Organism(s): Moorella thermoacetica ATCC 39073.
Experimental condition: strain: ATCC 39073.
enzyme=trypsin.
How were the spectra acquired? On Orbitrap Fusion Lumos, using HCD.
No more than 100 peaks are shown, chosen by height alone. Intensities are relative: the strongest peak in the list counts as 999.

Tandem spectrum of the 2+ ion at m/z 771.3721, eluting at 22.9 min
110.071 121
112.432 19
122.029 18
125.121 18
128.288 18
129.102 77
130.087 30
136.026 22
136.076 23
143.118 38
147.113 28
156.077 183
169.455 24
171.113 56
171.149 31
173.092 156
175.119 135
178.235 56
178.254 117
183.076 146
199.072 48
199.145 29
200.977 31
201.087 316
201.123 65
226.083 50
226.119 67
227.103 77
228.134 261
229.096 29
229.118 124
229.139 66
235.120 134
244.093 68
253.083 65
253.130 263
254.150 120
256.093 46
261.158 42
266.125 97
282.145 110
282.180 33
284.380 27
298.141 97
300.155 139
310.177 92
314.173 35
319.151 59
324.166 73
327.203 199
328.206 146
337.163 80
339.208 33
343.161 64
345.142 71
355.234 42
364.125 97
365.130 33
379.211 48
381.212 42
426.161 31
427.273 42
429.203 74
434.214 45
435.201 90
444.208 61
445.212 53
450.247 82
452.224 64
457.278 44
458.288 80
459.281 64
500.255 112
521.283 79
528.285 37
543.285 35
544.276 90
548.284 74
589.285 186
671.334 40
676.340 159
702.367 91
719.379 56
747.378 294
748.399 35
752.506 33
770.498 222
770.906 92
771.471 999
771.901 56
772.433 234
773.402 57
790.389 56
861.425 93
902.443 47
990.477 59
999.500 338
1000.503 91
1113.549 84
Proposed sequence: EAVENPEALHQAPH
Confidence: 99%
Mods: none
Elemental formula: C66H100N20O23
Monoisotopic mass: 1540.7270 Da
Explained intensity: 39%
Backbone bonds with an ion: 12 of 13
Source protein: Probable glycine dehydrogenase (decarboxylating) subunit 2 (gcvPB, Q2RH49)
Protein positions: 449-462
Neutral mass: 1540.730 Da
Order not shown by the fragments: E1-A2
Fragment matches:
  110.071 Imm-H
  156.077 y1
  173.092 a2
  183.076 b2-H2O
  201.087 b2
  235.120 y2-H2O
  253.130 y2
  282.145 b3-H2O
  298.141 PEA internal
  300.155 b3
  314.173 EAL internal
  324.166 y3
  337.163 HQA internal
  343.161 VEN internal
  379.211 LHQ internal
  429.203 b4
  434.214 y4-H2O
  435.201 y4-NH3
  450.247 ALHQ internal
  452.224 y4
  500.255 y9++
  548.284 PEALH internal
  589.285 y5
  671.334 y12++
  676.340 PEALHQ internal
  702.367 y6
  773.402 y7
  902.443 y8
  999.500 y9
  1000.503 y9 isotope
  1113.549 y10